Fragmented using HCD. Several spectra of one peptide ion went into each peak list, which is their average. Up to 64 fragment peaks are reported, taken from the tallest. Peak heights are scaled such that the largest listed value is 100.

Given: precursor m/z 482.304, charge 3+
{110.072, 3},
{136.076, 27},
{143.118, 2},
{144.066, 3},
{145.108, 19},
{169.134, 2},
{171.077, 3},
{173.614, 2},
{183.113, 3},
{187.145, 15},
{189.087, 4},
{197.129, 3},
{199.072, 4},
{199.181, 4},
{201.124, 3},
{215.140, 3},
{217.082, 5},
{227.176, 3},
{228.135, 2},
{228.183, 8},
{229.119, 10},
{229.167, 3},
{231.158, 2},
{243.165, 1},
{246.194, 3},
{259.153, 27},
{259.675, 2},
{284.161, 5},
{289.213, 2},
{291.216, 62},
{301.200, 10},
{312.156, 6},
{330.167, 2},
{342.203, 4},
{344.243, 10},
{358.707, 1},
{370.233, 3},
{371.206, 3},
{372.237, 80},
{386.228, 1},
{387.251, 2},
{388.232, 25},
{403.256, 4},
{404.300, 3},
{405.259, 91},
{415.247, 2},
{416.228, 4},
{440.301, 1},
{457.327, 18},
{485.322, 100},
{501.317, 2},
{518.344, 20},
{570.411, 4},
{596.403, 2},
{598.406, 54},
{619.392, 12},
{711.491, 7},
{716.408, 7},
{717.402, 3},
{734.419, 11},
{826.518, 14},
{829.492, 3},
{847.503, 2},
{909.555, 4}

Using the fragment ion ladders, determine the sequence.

For precursor m/z 482.304 and charge 3+: neutral mass 1443.890 Da.

Stepping through the y ions from the C-terminus, beginning from water plus a proton (19.018):
y1 291.216: +272.198 = K(+144.10)
y2 405.259: +114.043 = N
y3 518.344: +113.085 = L/I
y4 619.392: +101.048 = T
y5 734.419: +115.027 = D
y6 847.503: +113.084 = L/I
From the last y ion up to MH+: 597.39 = an unassigned stretch

Reading the b ions from the N-terminus, with a proton (1.007) as the start:
b1 259.153: +258.146 = N with the terminal +144.10
b2 372.237: +113.084 = L/I
b3 485.322: +113.085 = L/I
b4 598.406: +113.084 = L/I
b5 711.491: +113.085 = L/I
b6 826.518: +115.027 = D

Sequence matched: (+144.10)-NLIILDTLNK(+144.10) (theoretical mass 1443.890 Da). Caveat: nothing in these steps tells L from I.

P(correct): 99%
Identified fragments: whole tag (145.108) | internal TL-CO (187.145) | internal DT-CO (189.087) | internal TL-H2O (197.129) | internal DT-H2O (199.072) | internal LI-CO (199.181) | internal LD-CO (201.124) | internal TL (215.140) | internal DT (217.082) | internal LI (227.176) | internal LN (228.135) | internal LD (229.119) | a1 (231.158) | b1 (259.153) | y3++ (259.675) | y1 (291.216) | internal LDT-H2O (312.156) | internal LDT (330.167) | internal ILD (342.203) | a2 (344.243) | y5-H2O++ (358.707) | b2 (372.237) | y2-H2O (387.251) | y2-NH3 (388.232) | y2 (405.259) | y6-H2O++ (415.247) | a3 (457.327) | b3 (485.322) | y3-NH3 (501.317) | y3 (518.344) | a4 (570.411) | b4 (598.406) | y4 (619.392) | b5 (711.491) | y5-H2O (716.408) | y5-H2O 13C (717.402) | y5 (734.419) | b6 (826.518) | y6-H2O (829.492) | y6 (847.503) | b7-H2O (909.555)